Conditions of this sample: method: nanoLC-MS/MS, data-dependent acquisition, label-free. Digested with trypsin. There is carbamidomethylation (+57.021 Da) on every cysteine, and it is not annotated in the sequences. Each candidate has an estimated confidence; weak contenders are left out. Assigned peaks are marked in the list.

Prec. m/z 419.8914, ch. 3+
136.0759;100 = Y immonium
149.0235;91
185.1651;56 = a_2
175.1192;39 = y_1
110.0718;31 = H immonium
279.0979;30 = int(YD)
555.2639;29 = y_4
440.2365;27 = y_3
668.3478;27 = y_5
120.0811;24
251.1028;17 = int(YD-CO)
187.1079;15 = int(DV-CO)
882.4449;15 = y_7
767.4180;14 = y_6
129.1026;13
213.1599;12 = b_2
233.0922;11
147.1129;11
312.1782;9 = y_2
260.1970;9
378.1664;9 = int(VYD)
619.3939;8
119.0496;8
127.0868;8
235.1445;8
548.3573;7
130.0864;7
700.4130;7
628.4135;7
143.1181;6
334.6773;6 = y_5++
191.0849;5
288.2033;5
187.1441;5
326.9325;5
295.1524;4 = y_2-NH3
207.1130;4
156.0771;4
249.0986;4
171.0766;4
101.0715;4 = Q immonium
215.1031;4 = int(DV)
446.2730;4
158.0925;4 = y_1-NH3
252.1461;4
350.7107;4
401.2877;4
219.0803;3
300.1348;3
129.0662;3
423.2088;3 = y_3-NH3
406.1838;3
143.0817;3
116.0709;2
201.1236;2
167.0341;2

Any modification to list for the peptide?
No.

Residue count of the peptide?
Number of residues: 10.

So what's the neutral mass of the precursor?
Take the m/z, subtract 1.00728, multiply what remains by 3, and you get 1256.652 Da.

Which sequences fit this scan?
LVYDVLDQHR (confident, 99%)

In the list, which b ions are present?
b2.

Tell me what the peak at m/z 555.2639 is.
m/z 555.2639 = y_4; the last 4 residues (DQHR), charge 1+.

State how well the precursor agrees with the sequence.
The error is +0.8 ppm, given a calculated m/z of 419.8911.